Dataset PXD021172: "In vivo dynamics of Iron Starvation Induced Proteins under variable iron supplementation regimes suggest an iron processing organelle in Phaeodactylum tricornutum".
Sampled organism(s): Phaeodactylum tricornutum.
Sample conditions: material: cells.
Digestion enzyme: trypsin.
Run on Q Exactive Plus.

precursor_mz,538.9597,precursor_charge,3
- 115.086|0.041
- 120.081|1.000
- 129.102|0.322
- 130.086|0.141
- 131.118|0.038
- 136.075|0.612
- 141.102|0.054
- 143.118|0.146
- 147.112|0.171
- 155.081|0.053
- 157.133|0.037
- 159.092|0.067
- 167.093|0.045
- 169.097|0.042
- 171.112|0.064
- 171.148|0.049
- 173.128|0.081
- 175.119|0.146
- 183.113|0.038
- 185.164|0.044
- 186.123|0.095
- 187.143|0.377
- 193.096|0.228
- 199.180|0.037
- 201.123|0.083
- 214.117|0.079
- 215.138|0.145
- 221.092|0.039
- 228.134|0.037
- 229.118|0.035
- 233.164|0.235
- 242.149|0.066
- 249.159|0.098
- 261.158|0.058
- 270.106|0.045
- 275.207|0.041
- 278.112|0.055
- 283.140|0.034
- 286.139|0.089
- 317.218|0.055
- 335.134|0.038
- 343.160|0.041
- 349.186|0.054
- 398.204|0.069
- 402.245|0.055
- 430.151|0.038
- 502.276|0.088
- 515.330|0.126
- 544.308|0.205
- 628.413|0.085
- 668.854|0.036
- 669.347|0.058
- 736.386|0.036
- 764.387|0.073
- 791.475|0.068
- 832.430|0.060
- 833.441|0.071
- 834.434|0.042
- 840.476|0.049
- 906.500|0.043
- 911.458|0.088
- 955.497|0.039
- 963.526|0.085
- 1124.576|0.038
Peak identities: immonium F = 120.08, y1-H2O = 129.10, a2 = 233.16, y1 = 147.11, y1-NH3 = 130.09, b2 = 261.16, b12-H2O++ = 669.35, y3 = 317.22, y7 = 840.48, y8 = 955.50, y12-H2O++ = 668.85
Candidate peptides:
- FLQATVDHC(cam)ILGLK: 85%
- none of these: 15%
Elemental formula: C73H119N19O20S; Calculated monoisotopic mass: 1613.8599 Da; Share of listed intensity explained: 32%; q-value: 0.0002; Protein: Importin N-terminal domain-containing protein (PTTT1_LOCUS28825, A0A8J9SYH6); Taxon: Phaeodactylum tricornutum; Precursor neutral mass: 1613.857 Da; Order taken from the database: F1-L2, Q3-V6, H8-L11, G12-L13
Likely interfering peptide: LGDYILLNR [z=2] - b2 = 171.11, y1 = 175.12, b3 = 286.14, y3 = 402.25, y4 = 515.33, y5 = 628.41, y6 = 791.48, y7 = 906.50, y8 = 963.53